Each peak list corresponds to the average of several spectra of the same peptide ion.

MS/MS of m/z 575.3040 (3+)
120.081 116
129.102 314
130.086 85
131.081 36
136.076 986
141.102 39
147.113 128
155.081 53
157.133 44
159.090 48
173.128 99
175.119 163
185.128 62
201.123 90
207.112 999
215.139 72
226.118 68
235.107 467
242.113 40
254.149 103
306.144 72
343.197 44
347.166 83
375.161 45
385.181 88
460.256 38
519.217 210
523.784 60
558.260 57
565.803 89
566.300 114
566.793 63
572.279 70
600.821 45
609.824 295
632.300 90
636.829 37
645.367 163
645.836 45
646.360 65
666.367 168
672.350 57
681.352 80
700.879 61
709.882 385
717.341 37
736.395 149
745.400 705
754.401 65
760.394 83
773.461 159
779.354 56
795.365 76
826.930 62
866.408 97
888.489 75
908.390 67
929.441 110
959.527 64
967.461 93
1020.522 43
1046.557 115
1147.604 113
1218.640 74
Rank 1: AYASLATSADKGAVRDK
Estimated probability: 0.99
Modifications: none
Chemical formula: C73H122N22O26
Calculated mass: 1722.8901 Da
Intensity explained: 70%
Cleavages seen: 12 of 16
Residues whose order the peaks leave open: G12-D16
Fragment annotation:
y1 147.113
y6 645.367
y7 773.461
y8 888.489
y9 959.527
y10 1046.557
y10^2+ 523.784
y11 1147.604
y12 1218.640
y12^2+ 609.824
y13^2+ 666.367
y14^2+ 709.882
y15^2+ 745.400
y16^2+ 826.930
b2 235.107
b3 306.144
y1-H2O 129.102
y1-NH3 130.086
y12-H2O^2+ 600.821
y14-H2O^2+ 700.879
y15-H2O^2+ 736.395
a2 207.112
int. LA-CO 157.133
int. SL-CO 173.128
int. LA 185.128
int. SL 201.123
int. ASLA 343.197
Imm-Y 136.076
y6 iso1 646.360

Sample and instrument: The origin of the sample is Escherichia coli. The fragments were produced by HCD.